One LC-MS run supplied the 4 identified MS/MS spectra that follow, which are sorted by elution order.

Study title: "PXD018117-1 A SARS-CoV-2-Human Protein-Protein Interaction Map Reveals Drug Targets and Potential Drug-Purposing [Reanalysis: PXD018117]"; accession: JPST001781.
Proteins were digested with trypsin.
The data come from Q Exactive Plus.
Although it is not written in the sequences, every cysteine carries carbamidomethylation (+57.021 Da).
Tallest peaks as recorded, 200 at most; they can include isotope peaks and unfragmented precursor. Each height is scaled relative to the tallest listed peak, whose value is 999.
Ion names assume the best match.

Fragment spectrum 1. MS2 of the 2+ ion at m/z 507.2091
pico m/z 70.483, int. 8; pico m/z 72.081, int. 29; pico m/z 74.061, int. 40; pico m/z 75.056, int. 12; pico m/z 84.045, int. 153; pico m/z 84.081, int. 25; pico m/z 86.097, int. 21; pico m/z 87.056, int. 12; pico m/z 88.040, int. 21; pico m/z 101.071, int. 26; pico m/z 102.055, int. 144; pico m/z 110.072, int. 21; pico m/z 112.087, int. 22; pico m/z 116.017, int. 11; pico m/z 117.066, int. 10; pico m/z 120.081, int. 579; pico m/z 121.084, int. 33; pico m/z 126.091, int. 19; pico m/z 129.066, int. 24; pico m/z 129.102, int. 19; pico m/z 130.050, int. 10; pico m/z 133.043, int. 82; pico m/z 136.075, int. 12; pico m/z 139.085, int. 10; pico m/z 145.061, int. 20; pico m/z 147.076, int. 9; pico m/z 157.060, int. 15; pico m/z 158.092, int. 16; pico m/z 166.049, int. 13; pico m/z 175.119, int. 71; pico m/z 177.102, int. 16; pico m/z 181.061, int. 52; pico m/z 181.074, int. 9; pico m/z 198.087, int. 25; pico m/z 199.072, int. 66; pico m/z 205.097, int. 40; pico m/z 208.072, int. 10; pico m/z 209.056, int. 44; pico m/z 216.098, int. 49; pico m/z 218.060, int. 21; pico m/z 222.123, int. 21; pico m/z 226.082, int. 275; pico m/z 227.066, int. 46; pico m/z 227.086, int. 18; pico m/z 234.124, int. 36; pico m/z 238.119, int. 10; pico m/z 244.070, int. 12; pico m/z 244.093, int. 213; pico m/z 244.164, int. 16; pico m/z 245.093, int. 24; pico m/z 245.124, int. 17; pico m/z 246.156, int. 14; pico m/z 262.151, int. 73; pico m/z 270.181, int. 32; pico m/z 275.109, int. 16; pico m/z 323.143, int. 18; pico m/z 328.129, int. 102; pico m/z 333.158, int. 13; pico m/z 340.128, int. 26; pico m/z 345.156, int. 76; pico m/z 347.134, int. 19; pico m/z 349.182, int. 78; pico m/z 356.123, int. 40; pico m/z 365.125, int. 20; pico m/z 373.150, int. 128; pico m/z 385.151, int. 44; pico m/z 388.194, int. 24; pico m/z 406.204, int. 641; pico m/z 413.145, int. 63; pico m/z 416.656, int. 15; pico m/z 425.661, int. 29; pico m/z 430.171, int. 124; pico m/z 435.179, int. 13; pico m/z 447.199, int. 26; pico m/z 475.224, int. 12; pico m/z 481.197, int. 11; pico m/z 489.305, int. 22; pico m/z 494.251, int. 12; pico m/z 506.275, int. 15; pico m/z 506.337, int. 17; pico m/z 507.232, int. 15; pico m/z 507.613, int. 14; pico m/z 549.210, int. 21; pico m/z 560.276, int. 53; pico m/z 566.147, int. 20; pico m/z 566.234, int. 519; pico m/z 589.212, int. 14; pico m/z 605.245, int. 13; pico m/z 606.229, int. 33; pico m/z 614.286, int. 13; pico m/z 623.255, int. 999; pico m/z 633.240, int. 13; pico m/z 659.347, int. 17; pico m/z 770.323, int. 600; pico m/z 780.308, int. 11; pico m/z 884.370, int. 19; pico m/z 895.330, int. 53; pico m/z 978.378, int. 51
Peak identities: y1 (175.119), y2 (262.151), y3 (349.182), y4 (406.204), y5 (566.234), y6 (623.255), y7 (770.323), y8 (884.370), b2 (244.093), y1-NH3 (158.092), y2-NH3 (245.124), y4-H2O (388.194), y5-NH3 (549.210), y5-NH3++ (275.109), y6-H2O (605.245), y6-NH3 (606.229), b2-H2O (226.082), b2-NH3 (227.066), b3-H2O (373.150), b4-H2O (430.171), a1 (102.055), a2 (216.098), int(GS-CO) (117.066), int(GS) (145.061), int(FG-CO) (177.102), int(FG) (205.097), int(GC) (218.060), int(FGC) (365.125), imm(E-H2O) (84.045), imm(N) (87.056), imm(R-NH3) (112.087), imm(F) (120.081), imm(C(cam)) (133.043), imm(F) M+1 (121.084), b2-H2O M+1 (227.086)
Plausible peptides:
* ENFGCGSSR - very strong

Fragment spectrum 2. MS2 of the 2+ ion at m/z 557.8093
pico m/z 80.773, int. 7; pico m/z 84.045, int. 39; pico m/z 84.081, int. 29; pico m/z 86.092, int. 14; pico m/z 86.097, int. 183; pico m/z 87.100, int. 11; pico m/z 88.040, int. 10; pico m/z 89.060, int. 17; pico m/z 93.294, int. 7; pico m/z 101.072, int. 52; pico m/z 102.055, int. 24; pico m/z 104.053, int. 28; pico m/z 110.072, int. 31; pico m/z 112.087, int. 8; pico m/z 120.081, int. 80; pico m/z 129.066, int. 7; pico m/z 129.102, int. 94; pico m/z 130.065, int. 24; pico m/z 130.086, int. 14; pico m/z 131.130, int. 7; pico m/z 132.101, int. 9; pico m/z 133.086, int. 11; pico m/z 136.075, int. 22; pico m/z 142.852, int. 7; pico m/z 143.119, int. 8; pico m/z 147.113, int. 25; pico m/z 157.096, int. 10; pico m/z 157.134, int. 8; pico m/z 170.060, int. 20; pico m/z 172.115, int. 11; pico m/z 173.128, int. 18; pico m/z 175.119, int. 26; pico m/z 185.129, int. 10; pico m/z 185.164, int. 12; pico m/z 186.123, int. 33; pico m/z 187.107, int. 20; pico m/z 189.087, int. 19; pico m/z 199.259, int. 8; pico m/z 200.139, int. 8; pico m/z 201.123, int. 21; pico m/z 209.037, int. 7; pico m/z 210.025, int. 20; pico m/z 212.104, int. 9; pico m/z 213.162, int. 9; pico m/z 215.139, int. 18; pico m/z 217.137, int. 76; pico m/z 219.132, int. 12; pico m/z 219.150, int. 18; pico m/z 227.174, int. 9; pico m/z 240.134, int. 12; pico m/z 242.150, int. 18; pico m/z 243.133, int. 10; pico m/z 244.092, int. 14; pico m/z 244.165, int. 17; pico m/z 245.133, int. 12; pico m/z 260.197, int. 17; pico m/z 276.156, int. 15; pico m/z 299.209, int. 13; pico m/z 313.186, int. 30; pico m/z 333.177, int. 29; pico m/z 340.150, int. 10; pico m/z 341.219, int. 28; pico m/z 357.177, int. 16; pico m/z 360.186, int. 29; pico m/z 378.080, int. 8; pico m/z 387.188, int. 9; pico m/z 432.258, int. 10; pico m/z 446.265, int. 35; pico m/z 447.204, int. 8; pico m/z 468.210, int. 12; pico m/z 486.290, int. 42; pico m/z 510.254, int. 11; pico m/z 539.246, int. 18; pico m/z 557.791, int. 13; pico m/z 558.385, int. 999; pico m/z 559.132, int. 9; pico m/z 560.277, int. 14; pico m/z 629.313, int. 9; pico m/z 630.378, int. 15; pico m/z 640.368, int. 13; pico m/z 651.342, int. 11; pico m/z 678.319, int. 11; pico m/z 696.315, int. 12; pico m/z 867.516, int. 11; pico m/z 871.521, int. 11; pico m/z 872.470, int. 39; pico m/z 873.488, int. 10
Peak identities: y2 (276.156), y3 (333.177), y4 (446.265), y6 (630.378), y8 (871.521), b2 (244.092), b3 (357.177), b3-NH3 (340.150), b4-NH3 (468.210), b5-NH3 (539.246), b6-H2O (651.342), a1 (101.072), int(LGK) (299.209), int(LQA) (313.186), imm(E-H2O) (84.045), imm(K-NH3) (84.081), imm(L/I) (86.097), imm(D) (88.040), imm(E) (102.055), imm(L/I) M+1 (87.100)
Plausible peptides:
* QDLQALLGKE - very strong

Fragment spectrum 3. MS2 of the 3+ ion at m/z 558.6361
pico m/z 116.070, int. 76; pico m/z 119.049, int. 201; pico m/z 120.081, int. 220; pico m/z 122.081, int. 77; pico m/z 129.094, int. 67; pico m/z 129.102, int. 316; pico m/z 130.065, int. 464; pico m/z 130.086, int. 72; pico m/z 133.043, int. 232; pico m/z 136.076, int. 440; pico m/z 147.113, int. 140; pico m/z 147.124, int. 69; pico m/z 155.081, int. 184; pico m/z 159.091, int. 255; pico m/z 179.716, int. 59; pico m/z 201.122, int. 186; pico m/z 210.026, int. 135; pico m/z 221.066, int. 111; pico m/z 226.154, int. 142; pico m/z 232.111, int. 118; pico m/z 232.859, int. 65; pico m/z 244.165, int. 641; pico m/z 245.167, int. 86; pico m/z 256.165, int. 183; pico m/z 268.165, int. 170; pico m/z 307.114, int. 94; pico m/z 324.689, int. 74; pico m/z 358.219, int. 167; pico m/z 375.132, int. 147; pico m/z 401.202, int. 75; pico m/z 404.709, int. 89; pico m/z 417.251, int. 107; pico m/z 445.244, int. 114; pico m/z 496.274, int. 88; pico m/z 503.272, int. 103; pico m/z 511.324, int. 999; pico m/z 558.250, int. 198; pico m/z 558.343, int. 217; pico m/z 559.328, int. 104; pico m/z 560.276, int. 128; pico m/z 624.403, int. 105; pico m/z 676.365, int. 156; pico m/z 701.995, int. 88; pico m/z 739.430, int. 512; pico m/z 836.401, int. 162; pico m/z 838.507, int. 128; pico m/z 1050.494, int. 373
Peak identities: y1 (147.113), y2 (244.165), y5 (511.324), y5++ (256.165), y6 (624.403), y7 (739.430), y8 (838.507), b6 (676.365), b7 (836.401), b9 (1050.494), y1-H2O (129.102), y1-NH3 (130.086), y2-H2O (226.154), int(PG) (155.081), int(IPG) (268.165), int(CVD) (375.132), int(TEGL) (401.202), imm(F) (120.081), imm(C(cam)) (133.043), y2 M+1 (245.167)
Plausible peptides:
* FKTEGLCVDIPGIPK - very strong

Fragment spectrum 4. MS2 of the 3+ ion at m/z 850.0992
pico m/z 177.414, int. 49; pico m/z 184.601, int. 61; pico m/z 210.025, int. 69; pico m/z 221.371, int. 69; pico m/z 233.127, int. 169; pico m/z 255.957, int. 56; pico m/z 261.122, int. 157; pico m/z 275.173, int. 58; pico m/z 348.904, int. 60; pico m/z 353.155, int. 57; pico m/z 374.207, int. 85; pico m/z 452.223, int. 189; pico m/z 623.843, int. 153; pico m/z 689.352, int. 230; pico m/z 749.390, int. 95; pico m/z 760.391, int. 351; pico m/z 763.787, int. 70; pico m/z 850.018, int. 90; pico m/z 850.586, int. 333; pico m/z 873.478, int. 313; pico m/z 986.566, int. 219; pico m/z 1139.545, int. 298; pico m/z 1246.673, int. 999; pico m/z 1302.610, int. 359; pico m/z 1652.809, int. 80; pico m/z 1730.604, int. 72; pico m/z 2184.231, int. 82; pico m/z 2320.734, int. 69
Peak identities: y6 (689.352), y7 (760.391), y8 (873.478), y9 (986.566), y11 (1246.673), y11++ (623.843), y15 (1652.809), b3 (353.155), b4 (452.223), b7 (749.390), b11 (1139.545), b12 (1302.610), int(YP-CO) (233.127), int(YP) (261.122), int(PYL) (374.207)
Plausible peptides:
* HNTVPLSFADGYPYLLANEASLR - strong